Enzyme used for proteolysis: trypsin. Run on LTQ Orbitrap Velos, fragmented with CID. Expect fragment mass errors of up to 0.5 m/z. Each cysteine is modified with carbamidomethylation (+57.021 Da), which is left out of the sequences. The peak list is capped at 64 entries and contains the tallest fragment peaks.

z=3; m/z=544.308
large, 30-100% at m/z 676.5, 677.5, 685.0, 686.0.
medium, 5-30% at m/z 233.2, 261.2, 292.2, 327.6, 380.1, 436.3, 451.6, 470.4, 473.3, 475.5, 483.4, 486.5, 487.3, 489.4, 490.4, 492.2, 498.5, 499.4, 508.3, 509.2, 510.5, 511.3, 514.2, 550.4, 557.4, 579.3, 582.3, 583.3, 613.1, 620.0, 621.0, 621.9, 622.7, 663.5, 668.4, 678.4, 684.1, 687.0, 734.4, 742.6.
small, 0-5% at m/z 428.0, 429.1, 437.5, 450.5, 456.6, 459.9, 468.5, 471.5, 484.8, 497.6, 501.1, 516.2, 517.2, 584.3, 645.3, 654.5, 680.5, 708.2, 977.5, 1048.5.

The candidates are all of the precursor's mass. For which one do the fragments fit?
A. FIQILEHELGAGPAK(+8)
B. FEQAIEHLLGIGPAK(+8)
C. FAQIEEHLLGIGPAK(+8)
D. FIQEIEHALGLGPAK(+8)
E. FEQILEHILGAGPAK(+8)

Answer: D
Counting the matched b and y ions gives 9 for A, 8 for B, 8 for C, 13 for D and 11 for E.

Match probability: 0.99
Ion assignments: [(233.2, "a2"), (261.2, "b2"), (380.1, "y4"), (436.3, "y9++"), (484.8, "b8++"), (489.4, "y14-H2O+++"), (550.4, "y6"), (557.4, "y11++"), (613.1, "y12-H2O++"), (621.9, "y12++"), (663.5, "y7"), (686.0, "y13++"), (734.4, "y8"), (742.6, "y14++")]